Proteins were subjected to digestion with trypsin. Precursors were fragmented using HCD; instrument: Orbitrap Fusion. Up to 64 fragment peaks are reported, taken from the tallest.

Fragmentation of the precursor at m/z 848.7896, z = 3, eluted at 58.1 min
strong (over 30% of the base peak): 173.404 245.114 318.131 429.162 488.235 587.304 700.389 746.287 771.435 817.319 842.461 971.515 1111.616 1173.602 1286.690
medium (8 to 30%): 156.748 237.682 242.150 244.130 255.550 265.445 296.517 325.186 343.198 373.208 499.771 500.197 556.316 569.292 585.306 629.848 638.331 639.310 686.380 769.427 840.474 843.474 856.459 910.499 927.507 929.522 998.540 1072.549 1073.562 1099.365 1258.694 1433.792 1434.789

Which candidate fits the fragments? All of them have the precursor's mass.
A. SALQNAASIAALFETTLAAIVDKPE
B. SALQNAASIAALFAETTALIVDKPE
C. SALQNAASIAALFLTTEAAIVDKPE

C - SALQNAASIAALFLTTEAAIVDKPE.

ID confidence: very strong
Ions assigned:
y2	245.114
y5	587.304
y6	700.389
y7	771.435
y11	1173.602
y8	842.461
b12	1111.616
y9	971.515
y4	488.235
y12	1286.690
y3	373.208
b11	998.540
y10	1072.549
b6	585.306
b10	927.507
internal VDK	343.198
b9	856.459
internal DK	244.130
b7-NH3	639.310
b13	1258.694
y5-H2O	569.292
internal LQ	242.150
b7-H2O	638.331